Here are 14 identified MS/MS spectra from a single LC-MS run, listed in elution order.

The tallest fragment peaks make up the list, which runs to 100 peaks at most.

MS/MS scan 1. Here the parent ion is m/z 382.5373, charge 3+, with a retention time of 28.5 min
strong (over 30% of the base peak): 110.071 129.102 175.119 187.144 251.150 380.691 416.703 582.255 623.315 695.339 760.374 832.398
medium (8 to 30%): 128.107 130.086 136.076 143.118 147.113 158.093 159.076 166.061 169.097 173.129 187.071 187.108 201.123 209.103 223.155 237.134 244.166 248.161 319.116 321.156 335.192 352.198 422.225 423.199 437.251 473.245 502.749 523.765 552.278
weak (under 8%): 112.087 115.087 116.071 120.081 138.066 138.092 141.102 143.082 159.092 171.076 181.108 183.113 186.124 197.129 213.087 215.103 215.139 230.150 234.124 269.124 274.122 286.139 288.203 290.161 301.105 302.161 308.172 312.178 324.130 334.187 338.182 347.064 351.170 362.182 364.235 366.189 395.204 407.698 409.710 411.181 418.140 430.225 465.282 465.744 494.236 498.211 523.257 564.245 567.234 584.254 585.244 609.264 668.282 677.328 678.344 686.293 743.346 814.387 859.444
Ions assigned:
| m/z | ion |
|---|---|
| 147.11 | y1 |
| 248.16 | y2 |
| 335.19 | y3 |
| 422.23 | y4 |
| 582.26 | y5 |
| 695.34 | y6 |
| 832.40 | y7 |
| 416.70 | y7++ |
| 473.25 | y8++ |
| 523.77 | y9++ |
| 201.12 | b2 |
| 129.10 | y1-H2O |
| 130.09 | y1-NH3 |
| 230.15 | y2-H2O |
| 116.07 | y2-NH3++ |
| 564.25 | y5-H2O |
| 677.33 | y6-H2O |
| 814.39 | y7-H2O |
| 407.70 | y7-H2O++ |
| 183.11 | b2-H2O |
| 173.13 | a2 |
| 334.19 | TLH-H2O internal |
| 352.20 | TLH internal |
| 364.24 | LHI internal |
| 411.18 | HIC(cam) internal |
| 465.28 | TLHI internal |
| 498.21 | HIC(cam)S internal |
| 110.07 | immonium H |
Candidate: VTLHIC(cam)SSTK, 99%
Molecular formula: C48H84N14O16S; Precursor mass error: -0.8 ppm; Cleavages seen: 9 of 9; Source protein: Protein odr-4 homolog (Odr4, Q4PJX1); Position in protein: 136-145

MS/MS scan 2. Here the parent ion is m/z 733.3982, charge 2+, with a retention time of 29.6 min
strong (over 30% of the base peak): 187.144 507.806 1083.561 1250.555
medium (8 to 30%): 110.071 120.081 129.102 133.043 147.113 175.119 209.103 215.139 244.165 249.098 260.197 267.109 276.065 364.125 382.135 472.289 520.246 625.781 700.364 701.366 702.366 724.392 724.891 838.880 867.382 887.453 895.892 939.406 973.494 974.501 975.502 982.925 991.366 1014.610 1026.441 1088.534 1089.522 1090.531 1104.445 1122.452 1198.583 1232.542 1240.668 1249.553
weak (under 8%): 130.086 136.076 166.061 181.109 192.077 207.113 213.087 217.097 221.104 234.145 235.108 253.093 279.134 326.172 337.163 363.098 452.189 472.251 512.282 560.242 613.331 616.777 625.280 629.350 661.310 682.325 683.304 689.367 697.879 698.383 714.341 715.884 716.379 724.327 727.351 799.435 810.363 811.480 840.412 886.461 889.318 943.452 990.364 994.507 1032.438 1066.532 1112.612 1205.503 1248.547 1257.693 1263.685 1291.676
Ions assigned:
| m/z | ion |
|---|---|
| 175.12 | y1 |
| 472.29 | y4 |
| 1014.61 | y9 |
| 507.81 | y9++ |
| 1257.69 | y11 |
| 629.35 | y11++ |
| 697.88 | y12++ |
| 209.10 | b2 |
| 337.16 | b3 |
| 452.19 | b4 |
| 994.51 | b9 |
| 1291.68 | b12 |
| 811.48 | y7-NH3 |
| 1112.61 | y10-NH3 |
| 1240.67 | y11-NH3 |
| 689.37 | y12-NH3++ |
| 181.11 | a2 |
| 1263.69 | a12 |
| 724.39 | parent-H2O++ |
| 724.89 | parent-NH3++ |
| 110.07 | immonium H |
| 698.38 | y12++ isotope |
Candidate: AHQDSVSLRPSIR, 99%
Molecular formula: C61H104N22O20; Precursor mass error: +1.4 ppm; Cleavages seen: 6 of 12; Source protein: RNA polymerase II elongation factor ELL (Ell, O08856); Position in protein: 43-55
Another precursor seems to contribute: TIC(cam)DSSVSTHDLK (2+), giving y1 147.11, b2 215.14, y2 260.20, y4 512.28, y5 613.33, y6 700.36, y7 799.44, y8 886.46, y9 973.49, y11 1248.55

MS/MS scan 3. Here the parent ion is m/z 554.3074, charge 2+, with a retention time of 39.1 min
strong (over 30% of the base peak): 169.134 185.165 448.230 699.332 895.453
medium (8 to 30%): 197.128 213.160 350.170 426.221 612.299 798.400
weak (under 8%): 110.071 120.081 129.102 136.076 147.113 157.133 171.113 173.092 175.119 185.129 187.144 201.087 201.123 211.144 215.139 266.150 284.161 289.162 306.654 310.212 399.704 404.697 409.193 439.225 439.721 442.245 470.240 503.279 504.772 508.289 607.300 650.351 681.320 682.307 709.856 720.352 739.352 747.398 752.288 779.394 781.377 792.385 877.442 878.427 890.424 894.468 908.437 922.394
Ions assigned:
| m/z | ion |
|---|---|
| 175.12 | y1 |
| 289.16 | y2 |
| 426.22 | y3 |
| 612.30 | y4 |
| 306.65 | y4++ |
| 699.33 | y5 |
| 350.17 | y5++ |
| 798.40 | y6 |
| 399.70 | y6++ |
| 895.45 | y7 |
| 448.23 | y7++ |
| 504.77 | y8++ |
| 213.16 | b2 |
| 310.21 | b3 |
| 409.19 | y3-NH3 |
| 681.32 | y5-H2O |
| 682.31 | y5-NH3 |
| 781.38 | y6-NH3 |
| 877.44 | y7-H2O |
| 878.43 | y7-NH3 |
| 439.23 | y7-H2O++ |
| 439.72 | y7-NH3++ |
| 185.17 | a2 |
| 169.13 | PV-CO internal |
| 197.13 | PV internal |
| 211.14 | LP internal |
| 266.15 | PVS-H2O internal |
| 284.16 | PVS internal |
| 470.24 | PVSW internal |
| 607.30 | PVSWH internal |
| 110.07 | immonium H |
Candidate: VLPVSWHNR, 99%
Molecular formula: C51H78N16O12; Precursor mass error: +1.6 ppm; Cleavages seen: 8 of 8; Source protein: Lactadherin (Mfge8, P21956); Position in protein: 445-453

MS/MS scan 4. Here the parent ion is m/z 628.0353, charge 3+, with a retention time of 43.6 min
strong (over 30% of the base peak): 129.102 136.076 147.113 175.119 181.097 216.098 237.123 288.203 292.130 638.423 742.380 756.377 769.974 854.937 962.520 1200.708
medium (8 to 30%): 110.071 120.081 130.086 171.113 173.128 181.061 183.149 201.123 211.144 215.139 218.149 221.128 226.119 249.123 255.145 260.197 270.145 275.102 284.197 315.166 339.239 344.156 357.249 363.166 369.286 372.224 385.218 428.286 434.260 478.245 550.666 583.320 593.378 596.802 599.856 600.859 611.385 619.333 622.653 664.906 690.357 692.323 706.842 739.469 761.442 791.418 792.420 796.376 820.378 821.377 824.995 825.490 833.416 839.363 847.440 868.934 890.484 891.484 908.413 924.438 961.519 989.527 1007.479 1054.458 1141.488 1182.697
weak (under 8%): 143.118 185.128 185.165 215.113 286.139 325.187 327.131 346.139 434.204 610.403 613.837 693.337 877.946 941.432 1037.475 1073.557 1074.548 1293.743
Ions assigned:
| m/z | ion |
|---|---|
| 147.11 | y1 |
| 260.20 | y2 |
| 357.25 | y3 |
| 428.29 | y4 |
| 638.42 | y6 |
| 739.47 | y7 |
| 1200.71 | y11 |
| 600.86 | y11++ |
| 664.91 | y12++ |
| 769.97 | y14++ |
| 216.10 | b2 |
| 344.16 | b3 |
| 129.10 | y1-H2O |
| 130.09 | y1-NH3 |
| 339.24 | y3-H2O |
| 1182.70 | y11-H2O |
| 825.00 | y15-H2O++ |
| 825.49 | y15-NH3++ |
| 327.13 | b3-NH3 |
| 613.84 | b11-H2O++ |
| 325.19 | PQV internal |
| 110.07 | immonium H |
Candidate: SQQPLKPQVHTPIAPIK, 99%
Molecular formula: C86H144N24O23; Precursor mass error: +0.2 ppm; Cleavages seen: 10 of 16; Source protein: SCY1-like protein 2 (Scyl2, Q8CFE4); Position in protein: 698-714

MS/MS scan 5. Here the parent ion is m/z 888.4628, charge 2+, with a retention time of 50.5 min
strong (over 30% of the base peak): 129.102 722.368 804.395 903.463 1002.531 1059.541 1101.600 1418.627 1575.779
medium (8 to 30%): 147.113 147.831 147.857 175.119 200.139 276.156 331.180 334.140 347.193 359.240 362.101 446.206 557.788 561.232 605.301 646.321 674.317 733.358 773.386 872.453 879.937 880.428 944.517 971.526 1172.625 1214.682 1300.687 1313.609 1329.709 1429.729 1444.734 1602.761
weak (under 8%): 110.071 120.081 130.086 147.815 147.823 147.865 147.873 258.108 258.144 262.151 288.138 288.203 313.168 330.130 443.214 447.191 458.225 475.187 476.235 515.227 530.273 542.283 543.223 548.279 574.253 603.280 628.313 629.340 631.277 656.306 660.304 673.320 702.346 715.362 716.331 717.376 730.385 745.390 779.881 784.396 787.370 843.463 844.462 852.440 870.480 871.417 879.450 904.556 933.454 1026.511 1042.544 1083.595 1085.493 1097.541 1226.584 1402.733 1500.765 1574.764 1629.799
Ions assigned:
| m/z | ion |
|---|---|
| 147.11 | y1 |
| 276.16 | y2 |
| 347.19 | y3 |
| 476.24 | y4 |
| 717.38 | y6 |
| 933.45 | y8 |
| 530.27 | b5 |
| 629.34 | b6 |
| 730.39 | b7 |
| 843.46 | b8 |
| 944.52 | b9 |
| 1059.54 | b10 |
| 1172.63 | b11 |
| 1300.69 | b12 |
| 1429.73 | b13 |
| 715.36 | b13++ |
| 1500.77 | b14 |
| 1629.80 | b15 |
| 129.10 | y1-H2O |
| 130.09 | y1-NH3 |
| 258.14 | y2-H2O |
| 458.23 | y4-H2O |
| 879.45 | parent-H2O++ |
| 879.94 | parent-NH3++ |
Candidate: RSTQGVTLTDLQEAEK, 99%
Molecular formula: C73H126N22O29; Precursor mass error: +2.8 ppm; Cleavages seen: 11 of 15

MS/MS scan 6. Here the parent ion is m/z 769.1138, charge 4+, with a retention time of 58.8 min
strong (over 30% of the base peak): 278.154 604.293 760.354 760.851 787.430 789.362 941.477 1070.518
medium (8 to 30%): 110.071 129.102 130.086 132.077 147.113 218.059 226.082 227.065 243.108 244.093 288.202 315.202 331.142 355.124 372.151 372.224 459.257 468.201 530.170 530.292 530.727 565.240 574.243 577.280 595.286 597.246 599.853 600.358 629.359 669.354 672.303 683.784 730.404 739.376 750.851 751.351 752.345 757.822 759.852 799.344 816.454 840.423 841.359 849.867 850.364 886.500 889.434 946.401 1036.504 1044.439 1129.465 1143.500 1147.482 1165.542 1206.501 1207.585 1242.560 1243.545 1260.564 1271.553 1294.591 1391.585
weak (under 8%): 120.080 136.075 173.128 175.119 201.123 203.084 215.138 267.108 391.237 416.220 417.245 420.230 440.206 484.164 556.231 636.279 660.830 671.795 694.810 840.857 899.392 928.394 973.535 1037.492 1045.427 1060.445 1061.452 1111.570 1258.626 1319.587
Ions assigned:
| m/z | ion |
|---|---|
| 147.11 | y1 |
| 315.20 | y3 |
| 372.22 | y4 |
| 459.26 | y5 |
| 530.29 | y6 |
| 629.36 | y7 |
| 730.40 | y8 |
| 787.43 | y9 |
| 886.50 | y10 |
| 1258.63 | y13 |
| 1044.44 | b10 |
| 1143.50 | b11 |
| 1271.55 | b12 |
| 636.28 | b12++ |
| 671.80 | b13++ |
| 757.82 | b15++ |
| 129.10 | y1-H2O |
| 130.09 | y1-NH3 |
| 201.12 | y2-NH3 |
| 1111.57 | y12-H2O |
| 799.34 | b16-H2O++ |
| 849.87 | b17-H2O++ |
| 850.36 | b17-NH3++ |
| 899.39 | b18-H2O++ |
| 244.09 | AGD internal |
| 372.15 | QAGD internal |
Candidate: GTGGNQREDEVQAGDTTVEDQVGTVASGPAK, 99%
Molecular formula: C123H201N39O53; Precursor mass error: +0.9 ppm; Cleavages seen: 15 of 30; Source protein: Leucine-rich repeat flightless-interacting protein 1 (Lrrfip1, Q3UZ39); Position in protein: 402-432

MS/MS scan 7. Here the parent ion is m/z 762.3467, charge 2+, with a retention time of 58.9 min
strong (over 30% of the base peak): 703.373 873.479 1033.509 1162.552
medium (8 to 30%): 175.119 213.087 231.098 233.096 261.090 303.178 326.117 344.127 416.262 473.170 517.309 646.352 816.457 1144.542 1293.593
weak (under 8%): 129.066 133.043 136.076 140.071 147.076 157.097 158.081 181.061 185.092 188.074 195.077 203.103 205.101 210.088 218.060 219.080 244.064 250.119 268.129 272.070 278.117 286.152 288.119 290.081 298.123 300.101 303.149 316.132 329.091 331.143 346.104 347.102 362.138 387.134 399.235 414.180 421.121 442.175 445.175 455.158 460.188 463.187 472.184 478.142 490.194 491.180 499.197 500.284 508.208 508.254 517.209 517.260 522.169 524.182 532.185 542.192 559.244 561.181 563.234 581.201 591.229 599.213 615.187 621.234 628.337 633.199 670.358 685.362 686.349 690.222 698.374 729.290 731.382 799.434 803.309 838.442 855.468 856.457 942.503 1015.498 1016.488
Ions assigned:
| m/z | ion |
|---|---|
| 175.12 | y1 |
| 303.18 | y2 |
| 416.26 | y3 |
| 517.31 | y4 |
| 646.35 | y5 |
| 703.37 | y6 |
| 816.46 | y7 |
| 873.48 | y8 |
| 1033.51 | y9 |
| 517.26 | y9++ |
| 1162.55 | y10 |
| 1293.59 | y11 |
| 231.10 | b2 |
| 362.14 | b3 |
| 491.18 | b4 |
| 286.15 | y2-NH3 |
| 399.24 | y3-NH3 |
| 500.28 | y4-NH3 |
| 628.34 | y5-H2O |
| 685.36 | y6-H2O |
| 686.35 | y6-NH3 |
| 799.43 | y7-NH3 |
| 855.47 | y8-H2O |
| 856.46 | y8-NH3 |
| 1015.50 | y9-H2O |
| 1016.49 | y9-NH3 |
| 508.25 | y9-H2O++ |
| 1144.54 | y10-H2O |
| 213.09 | b2-H2O |
| 344.13 | b3-H2O |
| 473.17 | b4-H2O |
| 633.20 | b5-H2O |
| 690.22 | b6-H2O |
| 803.31 | b7-H2O |
| 203.10 | a2 |
| 463.19 | a4 |
| 205.10 | TM-CO internal |
| 218.06 | C(cam)G internal |
| 233.10 | TM internal |
| 261.09 | ME internal |
| 272.07 | EC(cam)-H2O internal |
| 288.12 | GET internal |
| 290.08 | EC(cam) internal |
| 329.09 | EC(cam)G-H2O internal |
| 331.14 | C(cam)GL internal |
| 347.10 | EC(cam)G internal |
| 421.12 | MEC(cam) internal |
| 460.19 | EC(cam)GL internal |
| 478.14 | MEC(cam)G internal |
| 522.17 | TMEC(cam) internal |
| 133.04 | immonium C(cam) |
Candidate: ETMEC(cam)GLGETLQR, 99%
Molecular formula: C60H102N18O24S2; Precursor mass error: +2.1 ppm; Cleavages seen: 11 of 12; Source protein: Biogenesis of lysosome-related organelles complex 1 subunit 5 (Bloc1s5, Q8R015); Position in protein: 94-106

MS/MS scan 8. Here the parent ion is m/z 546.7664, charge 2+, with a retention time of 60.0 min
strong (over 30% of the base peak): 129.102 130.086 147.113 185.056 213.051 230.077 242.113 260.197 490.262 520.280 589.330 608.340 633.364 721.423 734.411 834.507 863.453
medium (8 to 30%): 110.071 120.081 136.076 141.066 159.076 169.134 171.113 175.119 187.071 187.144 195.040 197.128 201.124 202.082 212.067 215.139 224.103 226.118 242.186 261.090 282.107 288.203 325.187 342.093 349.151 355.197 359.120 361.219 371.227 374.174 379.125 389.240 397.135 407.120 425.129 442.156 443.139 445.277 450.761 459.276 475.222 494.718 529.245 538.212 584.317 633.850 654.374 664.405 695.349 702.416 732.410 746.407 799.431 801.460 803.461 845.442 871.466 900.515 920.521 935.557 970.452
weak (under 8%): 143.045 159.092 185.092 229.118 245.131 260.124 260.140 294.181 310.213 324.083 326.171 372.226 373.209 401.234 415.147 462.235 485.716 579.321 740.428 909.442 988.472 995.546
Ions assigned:
| m/z | ion |
|---|---|
| 147.11 | y1 |
| 260.20 | y2 |
| 389.24 | y3 |
| 520.28 | y4 |
| 633.36 | y5 |
| 734.41 | y6 |
| 863.45 | y7 |
| 230.08 | b2 |
| 359.12 | b3 |
| 129.10 | y1-H2O |
| 130.09 | y1-NH3 |
| 242.19 | y2-H2O |
| 371.23 | y3-H2O |
| 845.44 | y7-H2O |
| 212.07 | b2-H2O |
| 213.05 | b2-NH3 |
| 342.09 | b3-NH3 |
| 442.16 | b4-H2O |
| 443.14 | b4-NH3 |
| 202.08 | a2 |
| 374.17 | LME internal |
| 475.22 | ETLM internal |
Candidate: DNETLMELK, 99%
Molecular formula: C45H77N11O18S; Precursor mass error: +1.3 ppm; Cleavages seen: 7 of 8; Source protein: Tropomodulin-3 (Tmod3, Q9JHJ0); Position in protein: 281-289
Another precursor seems to contribute: ASTLLYGQLK (2+), giving b2 159.08, b3 260.12, b4 373.21, y4 445.28, y5 608.34, y6 721.42, y7 834.51, y8 935.56

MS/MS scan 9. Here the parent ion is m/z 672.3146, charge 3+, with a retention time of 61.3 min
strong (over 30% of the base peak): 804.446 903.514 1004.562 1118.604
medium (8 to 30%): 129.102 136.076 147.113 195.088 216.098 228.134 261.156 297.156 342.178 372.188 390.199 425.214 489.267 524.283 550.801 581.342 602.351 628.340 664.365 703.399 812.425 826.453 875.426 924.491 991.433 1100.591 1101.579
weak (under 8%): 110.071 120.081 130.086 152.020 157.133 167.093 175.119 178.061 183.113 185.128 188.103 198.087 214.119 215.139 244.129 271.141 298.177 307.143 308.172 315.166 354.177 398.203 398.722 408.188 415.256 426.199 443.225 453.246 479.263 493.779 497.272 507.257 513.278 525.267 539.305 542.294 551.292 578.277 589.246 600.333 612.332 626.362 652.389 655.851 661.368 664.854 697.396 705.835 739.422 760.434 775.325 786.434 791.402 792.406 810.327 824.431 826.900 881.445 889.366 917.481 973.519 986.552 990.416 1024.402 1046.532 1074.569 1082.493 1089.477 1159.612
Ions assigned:
| m/z | ion |
|---|---|
| 175.12 | y1 |
| 539.31 | y4 |
| 652.39 | y5 |
| 739.42 | y6 |
| 826.45 | y7 |
| 973.52 | y8 |
| 1074.57 | y9 |
| 195.09 | b2 |
| 308.17 | b3 |
| 810.33 | b7 |
| 1024.40 | b9-H2O |
| 167.09 | a2 |
| 110.07 | immonium H |
| 120.08 | immonium F |
Candidate: GHIDEEEMTFSSLHQVR, 90%
Molecular formula: C85H131N25O30S; Precursor mass error: +0.3 ppm; Cleavages seen: 10 of 16; Source protein: CDK5 regulatory subunit-associated protein 2 (Cdk5rap2, Q8K389); Position in protein: 1167-1183
Another precursor seems to contribute: LALEQQQLIC(cam)K (2+), giving y1 147.11, b2 185.13, y2 307.14, y5 661.37, y7 917.48, y8 1046.53, y9 1159.61

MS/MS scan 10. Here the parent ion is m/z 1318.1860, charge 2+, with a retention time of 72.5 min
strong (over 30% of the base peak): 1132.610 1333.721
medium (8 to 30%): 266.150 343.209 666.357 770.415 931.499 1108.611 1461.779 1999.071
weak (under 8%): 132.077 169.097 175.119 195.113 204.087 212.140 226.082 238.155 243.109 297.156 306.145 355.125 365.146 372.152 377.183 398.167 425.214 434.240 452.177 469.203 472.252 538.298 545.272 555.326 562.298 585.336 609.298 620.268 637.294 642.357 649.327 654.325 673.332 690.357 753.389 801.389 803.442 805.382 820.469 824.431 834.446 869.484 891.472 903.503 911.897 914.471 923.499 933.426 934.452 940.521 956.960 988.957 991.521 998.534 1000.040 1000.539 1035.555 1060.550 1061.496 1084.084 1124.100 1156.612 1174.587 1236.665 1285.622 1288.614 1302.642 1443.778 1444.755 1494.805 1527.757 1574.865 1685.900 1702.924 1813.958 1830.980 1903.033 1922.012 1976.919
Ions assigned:
| m/z | ion |
|---|---|
| 175.12 | y1 |
| 343.21 | y3 |
| 472.25 | y4 |
| 585.34 | y5 |
| 642.36 | y6 |
| 770.42 | y7 |
| 869.48 | y8 |
| 940.52 | y9 |
| 1108.61 | y11 |
| 1236.67 | y12 |
| 1333.72 | y13 |
| 1461.78 | y14 |
| 1574.87 | y15 |
| 1702.92 | y16 |
| 1830.98 | y17 |
| 1999.07 | y19 |
| 1000.04 | y19++ |
| 1035.56 | y20++ |
| 1084.08 | y21++ |
| 1132.61 | y22++ |
| 243.11 | b2 |
| 372.15 | b3 |
| 469.20 | b4 |
| 637.29 | b6 |
| 805.38 | b8 |
| 1061.50 | b10 |
| 1174.59 | b11 |
| 1302.64 | b12 |
| 1527.76 | b14 |
| 753.39 | y7-NH3 |
| 923.50 | y9-NH3 |
| 1443.78 | y14-H2O |
| 1444.76 | y14-NH3 |
| 1685.90 | y16-NH3 |
| 1813.96 | y17-NH3 |
| 991.52 | y19-NH3++ |
| 1124.10 | y22-NH3++ |
| 226.08 | b2-NH3 |
| 355.13 | b3-NH3 |
| 452.18 | b4-NH3 |
| 620.27 | b6-NH3 |
| 1285.62 | b12-NH3 |
| 609.30 | a6 |
| 169.10 | PA internal |
| 195.11 | PP internal |
| 266.15 | PPA internal |
| 297.16 | PAQ internal |
| 425.21 | PAQQ internal |
| 434.24 | PPAPA internal |
| 538.30 | PAQQL internal |
| 562.30 | PPAPAQ internal |
| 666.36 | PAQQLQ internal |
| 1000.54 | y19++ isotope |
Candidate: NQEPPAPAQQLQPQPAAVQGLEPAR, 99%
Molecular formula: C114H183N35O37; Precursor mass error: +2.3 ppm; Cleavages seen: 20 of 24; Source protein: Putative divalent cation/proton antiporter TMEM165 (Tmem165, P52875); Position in protein: 43-67

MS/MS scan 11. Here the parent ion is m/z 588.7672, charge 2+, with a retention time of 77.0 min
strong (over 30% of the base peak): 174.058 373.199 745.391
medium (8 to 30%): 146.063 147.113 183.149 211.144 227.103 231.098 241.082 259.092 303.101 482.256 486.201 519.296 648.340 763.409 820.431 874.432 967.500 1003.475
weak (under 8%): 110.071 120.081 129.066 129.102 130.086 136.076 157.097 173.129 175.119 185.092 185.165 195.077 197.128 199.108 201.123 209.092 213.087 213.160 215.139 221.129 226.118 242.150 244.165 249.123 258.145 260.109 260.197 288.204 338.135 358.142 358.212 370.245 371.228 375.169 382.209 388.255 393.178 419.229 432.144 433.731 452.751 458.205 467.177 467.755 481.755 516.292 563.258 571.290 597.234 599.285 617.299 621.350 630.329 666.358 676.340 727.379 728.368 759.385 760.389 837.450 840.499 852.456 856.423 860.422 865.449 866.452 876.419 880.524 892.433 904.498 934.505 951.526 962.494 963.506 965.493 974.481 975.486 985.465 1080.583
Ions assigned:
| m/z | ion |
|---|---|
| 147.11 | y1 |
| 260.20 | y2 |
| 388.26 | y3 |
| 519.30 | y4 |
| 648.34 | y5 |
| 745.39 | y6 |
| 373.20 | y6++ |
| 874.43 | y7 |
| 1003.48 | y8 |
| 174.06 | b1 |
| 303.10 | b2 |
| 432.14 | b3 |
| 129.10 | y1-H2O |
| 130.09 | y1-NH3 |
| 370.25 | y3-H2O |
| 371.23 | y3-NH3 |
| 630.33 | y5-H2O |
| 727.38 | y6-H2O |
| 728.37 | y6-NH3 |
| 856.42 | y7-H2O |
| 985.47 | y8-H2O |
| 146.06 | a1 |
| 199.11 | EP-CO internal |
| 209.09 | EP-H2O internal |
| 227.10 | EP internal |
| 231.10 | EE-CO internal |
| 241.08 | EE-H2O internal |
| 242.15 | QL internal |
| 259.09 | EE internal |
| 260.11 | MQ internal |
| 358.14 | PEM internal |
| 486.20 | PEMQ internal |
| 599.29 | PEMQL internal |
Candidate: (ac)-MEEPEMQLK, 99%
Molecular formula: C49H81N11O18S2; Precursor mass error: -0.3 ppm; Cleavages seen: 8 of 8; Source protein: BLOC-1-related complex subunit 8 (Borcs8, Q9D6Y4); Position in protein: 1-9

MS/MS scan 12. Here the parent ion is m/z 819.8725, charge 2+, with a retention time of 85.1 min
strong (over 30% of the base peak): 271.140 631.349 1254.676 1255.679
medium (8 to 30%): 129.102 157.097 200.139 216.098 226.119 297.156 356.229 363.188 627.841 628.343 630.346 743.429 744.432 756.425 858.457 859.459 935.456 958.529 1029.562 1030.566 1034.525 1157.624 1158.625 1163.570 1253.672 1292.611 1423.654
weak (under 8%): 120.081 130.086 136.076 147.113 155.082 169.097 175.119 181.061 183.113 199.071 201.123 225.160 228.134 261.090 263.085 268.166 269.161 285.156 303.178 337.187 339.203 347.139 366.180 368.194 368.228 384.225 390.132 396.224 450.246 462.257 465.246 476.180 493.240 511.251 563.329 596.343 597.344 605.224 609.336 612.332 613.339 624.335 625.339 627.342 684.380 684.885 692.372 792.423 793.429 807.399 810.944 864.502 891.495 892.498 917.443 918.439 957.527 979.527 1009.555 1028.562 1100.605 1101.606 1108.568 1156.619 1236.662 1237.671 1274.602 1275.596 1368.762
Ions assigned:
| m/z | ion |
|---|---|
| 175.12 | y1 |
| 303.18 | y2 |
| 450.25 | y3 |
| 563.33 | y4 |
| 692.37 | y5 |
| 807.40 | y6 |
| 935.46 | y7 |
| 1034.53 | y8 |
| 1163.57 | y9 |
| 1292.61 | y10 |
| 1423.65 | y11 |
| 216.10 | b2 |
| 347.14 | b3 |
| 476.18 | b4 |
| 605.22 | b5 |
| 917.44 | y7-H2O |
| 918.44 | y7-NH3 |
| 1274.60 | y10-H2O |
| 199.07 | b2-NH3 |
| 120.08 | immonium F |
| 1275.60 | y10-H2O isotope |
Candidate: SQMEEVQDELFQR, 90%
Molecular formula: C68H107N19O26S; Precursor mass error: -3.1 ppm; Cleavages seen: 11 of 12; Source protein: Epidermal growth factor receptor kinase substrate 8 (Eps8, Q08509); Position in protein: 684-696
Another precursor seems to contribute: GVNLPGAAVDLPAVSEK (2+), giving y1 147.11, b2 157.10, b3 271.14, y3 363.19, b4 384.23, y4 462.26, b7 609.34, y6 630.35, y7 743.43, y8 858.46, y9 957.53, y10 1028.56, y12 1156.62, y13 1253.67

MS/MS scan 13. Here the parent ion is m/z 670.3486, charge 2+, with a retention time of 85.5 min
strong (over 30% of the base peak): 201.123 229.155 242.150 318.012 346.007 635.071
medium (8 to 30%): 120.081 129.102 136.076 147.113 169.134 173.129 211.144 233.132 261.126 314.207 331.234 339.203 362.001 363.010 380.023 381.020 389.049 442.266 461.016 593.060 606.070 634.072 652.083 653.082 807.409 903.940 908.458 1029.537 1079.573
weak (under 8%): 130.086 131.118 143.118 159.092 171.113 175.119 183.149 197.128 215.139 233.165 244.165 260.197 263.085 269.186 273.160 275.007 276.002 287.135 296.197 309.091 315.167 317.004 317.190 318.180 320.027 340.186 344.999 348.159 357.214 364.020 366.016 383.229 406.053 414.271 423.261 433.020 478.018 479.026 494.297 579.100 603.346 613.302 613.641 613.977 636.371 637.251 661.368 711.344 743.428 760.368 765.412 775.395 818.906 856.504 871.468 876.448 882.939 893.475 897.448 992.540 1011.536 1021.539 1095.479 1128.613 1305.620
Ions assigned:
| m/z | ion |
|---|---|
| 147.11 | y1 |
| 260.20 | y2 |
| 423.26 | y3 |
| 494.30 | y4 |
| 636.37 | y6 |
| 765.41 | y7 |
| 893.48 | y8 |
| 992.54 | y9 |
| 1079.57 | y10 |
| 261.13 | b2 |
| 348.16 | b3 |
| 129.10 | y1-H2O |
| 130.09 | y1-NH3 |
| 876.45 | y8-NH3 |
| 197.13 | b2-CH4SO |
| 383.23 | b4-CH4SO |
| 233.13 | a2 |
| 136.08 | immonium Y |
Candidate: M(ox)LSVQEAAAYLK, 90%
Molecular formula: C59H98N14O19S; Precursor mass error: -2.0 ppm; Cleavages seen: 9 of 11; Source protein: Inner nuclear membrane protein Man1 (Lemd3, Q9WU40); Position in protein: 564-575

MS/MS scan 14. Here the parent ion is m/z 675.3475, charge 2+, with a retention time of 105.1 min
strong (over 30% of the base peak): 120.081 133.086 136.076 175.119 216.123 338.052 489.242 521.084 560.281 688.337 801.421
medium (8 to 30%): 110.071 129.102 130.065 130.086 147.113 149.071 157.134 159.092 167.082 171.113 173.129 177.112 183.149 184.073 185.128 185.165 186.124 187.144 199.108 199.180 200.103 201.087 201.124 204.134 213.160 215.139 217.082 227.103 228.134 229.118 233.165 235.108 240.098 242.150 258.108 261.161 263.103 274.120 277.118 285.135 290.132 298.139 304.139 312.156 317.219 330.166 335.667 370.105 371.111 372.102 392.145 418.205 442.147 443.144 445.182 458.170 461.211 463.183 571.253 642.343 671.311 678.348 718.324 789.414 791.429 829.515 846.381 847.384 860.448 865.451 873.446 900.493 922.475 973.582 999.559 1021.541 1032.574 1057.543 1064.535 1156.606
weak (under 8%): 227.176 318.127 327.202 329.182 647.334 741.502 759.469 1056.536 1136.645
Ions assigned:
| m/z | ion |
|---|---|
| 147.11 | y1 |
| 204.13 | y2 |
| 317.22 | y3 |
| 759.47 | y7 |
| 1032.57 | y9 |
| 318.13 | b2 |
| 129.10 | y1-H2O |
| 130.09 | y1-NH3 |
| 186.12 | y2-H2O |
| 290.13 | a2 |
| 159.09 | immonium W |
Candidate: WMSWESILLGK, 90%
Molecular formula: C64H96N14O16S; Precursor mass error: -3.3 ppm; Cleavages seen: 5 of 10; Source protein: Discoidin domain-containing receptor 2 (Ddr2, Q62371); Position in protein: 752-762

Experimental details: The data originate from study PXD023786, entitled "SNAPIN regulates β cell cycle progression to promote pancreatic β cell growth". organism=Mus musculus. Sample conditions: strain: Min6; material: pancreatic beta cell line cells; treatment: anti-Flag pull-down; extract: Flag immunoprecipitation eluate. Enzyme: trypsin. The spectra come from Orbitrap Fusion Lumos, and fragmentation was by HCD.